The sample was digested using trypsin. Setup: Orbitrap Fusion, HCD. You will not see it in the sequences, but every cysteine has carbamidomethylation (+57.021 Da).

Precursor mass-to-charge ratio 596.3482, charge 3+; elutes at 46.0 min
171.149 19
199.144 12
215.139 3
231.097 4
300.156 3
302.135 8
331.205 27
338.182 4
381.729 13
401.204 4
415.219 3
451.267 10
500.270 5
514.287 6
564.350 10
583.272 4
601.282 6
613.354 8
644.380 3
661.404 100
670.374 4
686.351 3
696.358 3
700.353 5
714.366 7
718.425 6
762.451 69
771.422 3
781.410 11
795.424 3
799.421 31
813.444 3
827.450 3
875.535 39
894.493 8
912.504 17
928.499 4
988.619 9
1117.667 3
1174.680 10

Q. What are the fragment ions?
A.
y2 +YR	338.182
y3 +I	451.267
y4 +L	564.350
y5 +P	661.404
y5²⁺	331.205
y6 +T	762.451
y6²⁺	381.729
y7 +I	875.535
y8 +I	988.619
y9 +E	1117.667
y10 +G	1174.680
b2 +VV	199.144
b5 +TEA	500.270
b6 +L	613.354
b7 +G	670.374
b8 +E	799.421
b9 +I	912.504
b8-H2O	781.410
b9-H2O	894.493
a2	171.149
a8	771.422
internal IT	215.139
internal TE	231.097
internal LGE	300.156
internal TEA	302.135
internal VTEA	401.204
internal TEAL	415.219

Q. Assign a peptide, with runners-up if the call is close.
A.
1. VVTEALGEIITPLIYR - confident

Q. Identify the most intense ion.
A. Assignment for m/z 661.404: y5, i.e. the last 5 residues (PLIYR), charge 1+.